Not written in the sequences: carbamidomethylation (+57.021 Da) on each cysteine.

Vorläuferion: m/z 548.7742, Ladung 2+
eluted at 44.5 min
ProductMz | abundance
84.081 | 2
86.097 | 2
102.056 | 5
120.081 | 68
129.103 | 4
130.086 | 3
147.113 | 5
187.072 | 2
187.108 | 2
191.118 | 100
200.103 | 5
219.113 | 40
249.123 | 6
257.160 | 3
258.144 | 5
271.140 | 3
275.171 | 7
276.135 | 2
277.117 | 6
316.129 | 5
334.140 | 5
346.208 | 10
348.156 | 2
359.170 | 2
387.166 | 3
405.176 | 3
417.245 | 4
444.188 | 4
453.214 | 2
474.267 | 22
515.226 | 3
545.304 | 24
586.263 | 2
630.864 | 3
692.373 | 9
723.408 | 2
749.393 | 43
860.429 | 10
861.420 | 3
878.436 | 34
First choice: AFEGFAGAAQK [0.99]
PTMs: none; Molecular formula: C50H73N13O15; Error: -1.0 ppm; Share of listed intensity explained: 95%; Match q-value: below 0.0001; Order not shown by the fragments: A1-F2
Marked peaks: 147.113 is y(1) | 275.171 is y(2) | 346.208 is y(3) | 417.245 is y(4) | 474.267 is y(5) | 545.304 is y(6) | 692.373 is y(7) | 749.393 is y(8) | 878.436 is y(9) | 219.113 is b(2) | 348.156 is b(3) | 405.176 is b(4) | 129.103 is y(1)-H2O | 130.086 is y(1)-NH3 | 257.160 is y(2)-H2O | 258.144 is y(2)-NH3 | 860.429 is y(9)-H2O | 387.166 is b(4)-H2O | 191.118 is a(2) | 187.072 is internal-EG | 200.103 is internal-AQ | 249.123 is internal-FE-CO | 271.140 is internal-AAQ | 276.135 is internal-GFA | 277.117 is internal-FE | 316.129 is internal-FEG-H2O | 334.140 is internal-FEG | 84.081 is Imm-K-NH3 | 102.056 is Imm-E | 120.081 is Imm-F

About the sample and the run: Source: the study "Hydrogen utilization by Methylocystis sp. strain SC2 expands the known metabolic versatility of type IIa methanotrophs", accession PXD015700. Sample origin: Methylocystis hydrogenophila. Sample details: strain: SC2; material: cells. Protein cleavage by trypsin. These spectra were measured on Q Exactive.